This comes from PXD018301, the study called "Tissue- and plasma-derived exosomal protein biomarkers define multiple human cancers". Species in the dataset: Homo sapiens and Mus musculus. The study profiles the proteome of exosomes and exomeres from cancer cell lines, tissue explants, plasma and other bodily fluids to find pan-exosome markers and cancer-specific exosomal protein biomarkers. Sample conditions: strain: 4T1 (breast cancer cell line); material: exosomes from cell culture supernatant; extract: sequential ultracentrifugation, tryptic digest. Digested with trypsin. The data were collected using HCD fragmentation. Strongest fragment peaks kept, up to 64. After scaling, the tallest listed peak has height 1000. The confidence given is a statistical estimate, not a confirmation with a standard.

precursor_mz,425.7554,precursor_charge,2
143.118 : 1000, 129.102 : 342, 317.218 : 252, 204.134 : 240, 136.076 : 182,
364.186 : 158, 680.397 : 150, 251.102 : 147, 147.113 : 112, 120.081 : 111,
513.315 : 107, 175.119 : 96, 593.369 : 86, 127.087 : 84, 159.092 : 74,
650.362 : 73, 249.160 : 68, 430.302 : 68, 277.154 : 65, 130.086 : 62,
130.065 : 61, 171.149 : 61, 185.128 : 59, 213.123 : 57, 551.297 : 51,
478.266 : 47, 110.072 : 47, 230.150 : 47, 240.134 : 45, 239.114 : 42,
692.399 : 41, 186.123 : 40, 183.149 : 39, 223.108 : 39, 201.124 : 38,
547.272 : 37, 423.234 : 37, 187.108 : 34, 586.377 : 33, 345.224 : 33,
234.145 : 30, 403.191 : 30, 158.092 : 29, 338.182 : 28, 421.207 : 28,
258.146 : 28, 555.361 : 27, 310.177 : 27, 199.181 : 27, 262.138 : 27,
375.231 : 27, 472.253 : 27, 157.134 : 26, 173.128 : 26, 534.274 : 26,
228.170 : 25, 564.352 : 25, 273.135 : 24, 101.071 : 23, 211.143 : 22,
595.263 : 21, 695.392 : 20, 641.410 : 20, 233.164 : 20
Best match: [Carbamidomethyl]-ISYIIGK
Match confidence: moderate, 65%
Next best: [Carbamidomethyl]-LSYIIGK [very weak, 20%]
Mass alone cannot separate the I and L versions.
Measured neutral mass: 849.496 Da
Peak identities (top candidate): 147.113: y1, 204.134: y2, 317.218: y3, 430.302: y4, 593.369: y5, 680.397: y6, 258.146: b2, 421.207: b3, 129.102: y1-H2O, 130.086: y1-NH3, 186.123: y2-H2O, 187.108: y2-NH3, 240.134: b2-H2O, 143.118: a1, 230.150: a2, 223.108: SY-CO internal, 249.160: YI-CO internal, 251.102: SY internal, 277.154: YI internal, 364.186: SYI internal, 136.076: imm. Y